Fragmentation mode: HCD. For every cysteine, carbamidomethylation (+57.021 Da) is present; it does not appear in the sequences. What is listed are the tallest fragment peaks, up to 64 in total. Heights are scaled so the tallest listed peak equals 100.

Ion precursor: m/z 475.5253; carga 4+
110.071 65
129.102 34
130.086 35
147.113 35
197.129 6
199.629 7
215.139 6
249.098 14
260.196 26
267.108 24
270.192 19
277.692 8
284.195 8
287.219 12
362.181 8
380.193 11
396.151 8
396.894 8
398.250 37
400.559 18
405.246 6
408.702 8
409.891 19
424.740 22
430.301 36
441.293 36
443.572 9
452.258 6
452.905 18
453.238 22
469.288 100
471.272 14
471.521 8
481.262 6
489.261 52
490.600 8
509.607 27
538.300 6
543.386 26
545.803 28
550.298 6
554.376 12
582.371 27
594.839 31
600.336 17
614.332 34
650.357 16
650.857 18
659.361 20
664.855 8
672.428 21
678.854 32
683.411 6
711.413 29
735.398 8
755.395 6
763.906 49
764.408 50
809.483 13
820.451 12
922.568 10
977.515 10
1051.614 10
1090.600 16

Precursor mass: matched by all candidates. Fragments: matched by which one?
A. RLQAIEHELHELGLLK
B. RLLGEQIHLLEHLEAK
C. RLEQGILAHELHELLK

Candidate A.

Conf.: secure
Identified fragments: 147.113 (y1); 260.196 (y2); 430.301 (y4); 543.386 (y5); 672.428 (y6); 809.483 (y7); 405.246 (y7^2); 922.568 (y8); 1051.614 (y9); 594.839 (y10^2); 396.894 (y10^3); 659.361 (y11^2); 270.192 (b2); 398.250 (b3); 199.629 (b3^2); 469.288 (b4); 582.371 (b5); 711.413 (b6); 424.740 (b7^2); 977.515 (b8); 489.261 (b8^2); 1090.600 (b9); 545.803 (b9^2); 614.332 (b10^2); 409.891 (b10^3); 678.854 (b11^2); 452.905 (b11^3); 735.398 (b12^2); 490.600 (b12^3); 763.906 (b13^2); 509.607 (b13^3); 820.451 (b14^2); 129.102 (y1-H2O); 130.086 (y1-NH3); 650.357 (y11-H2O^2); 452.258 (b4-NH3); 755.395 (b13-NH3^2); 441.293 (a4); 554.376 (a5); 471.272 (parent-NH3^4); 249.098 (internal EH-H2O); 267.108 (internal EH); 284.195 (internal LGL); 362.181 (internal IEH-H2O); 380.193 (internal IEH); 396.151 (internal EHE); 110.071 (immonium H); 453.238 (b11^3 isotope); 471.521 (parent-NH3^4 isotope); 650.857 (y11-H2O^2 isotope); 764.408 (b13^2 isotope)